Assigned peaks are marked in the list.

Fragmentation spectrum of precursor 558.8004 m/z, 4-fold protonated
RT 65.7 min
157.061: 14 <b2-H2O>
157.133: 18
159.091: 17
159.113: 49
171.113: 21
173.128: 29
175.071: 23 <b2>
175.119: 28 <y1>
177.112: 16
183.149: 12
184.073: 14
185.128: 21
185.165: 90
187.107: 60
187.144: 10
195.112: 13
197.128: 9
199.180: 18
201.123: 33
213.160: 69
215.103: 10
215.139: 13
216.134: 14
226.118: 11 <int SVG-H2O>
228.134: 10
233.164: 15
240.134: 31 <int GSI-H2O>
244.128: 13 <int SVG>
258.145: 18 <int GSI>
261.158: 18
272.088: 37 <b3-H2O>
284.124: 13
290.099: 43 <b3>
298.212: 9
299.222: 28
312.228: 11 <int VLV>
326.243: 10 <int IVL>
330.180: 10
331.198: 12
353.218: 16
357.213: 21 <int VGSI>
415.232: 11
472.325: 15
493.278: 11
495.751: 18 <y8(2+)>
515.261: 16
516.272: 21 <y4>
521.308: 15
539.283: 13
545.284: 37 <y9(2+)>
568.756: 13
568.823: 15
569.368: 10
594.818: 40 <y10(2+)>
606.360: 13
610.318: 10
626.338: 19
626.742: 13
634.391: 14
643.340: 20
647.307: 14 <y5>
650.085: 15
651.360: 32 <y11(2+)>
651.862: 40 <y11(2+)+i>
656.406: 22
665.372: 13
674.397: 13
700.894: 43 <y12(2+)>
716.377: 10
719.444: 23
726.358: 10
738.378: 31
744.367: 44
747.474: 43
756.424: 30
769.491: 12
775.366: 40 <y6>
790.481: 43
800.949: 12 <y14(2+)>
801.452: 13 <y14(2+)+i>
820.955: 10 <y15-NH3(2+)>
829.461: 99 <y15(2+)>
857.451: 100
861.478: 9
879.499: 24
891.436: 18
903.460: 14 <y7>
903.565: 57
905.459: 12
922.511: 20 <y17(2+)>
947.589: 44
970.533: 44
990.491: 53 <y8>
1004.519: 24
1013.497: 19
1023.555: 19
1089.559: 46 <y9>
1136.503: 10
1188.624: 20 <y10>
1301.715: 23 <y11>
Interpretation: SSDVSVGSIVLVVSKQMGHFR
Reliability: near certain, 99%
PTMs: none; Molecular formula: C97H162N28O30S; Monoisotopic mass: 2231.1732 Da; Backbone bonds with an ion: 15 of 20; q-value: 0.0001; Source protein: GM03859p (Kots, Q8T3N7); Species: Drosophila melanogaster; Neutral mass: 2231.172 Da; Residues whose order the peaks leave open: S5-V6, S8-I9, G18-F20

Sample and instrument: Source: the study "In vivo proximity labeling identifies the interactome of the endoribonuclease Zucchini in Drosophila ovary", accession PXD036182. Organism of origin: Drosophila melanogaster. Proteolytic enzyme: trypsin. The mass spectrometer used was Orbitrap Eclipse, with HCD as the fragmentation method.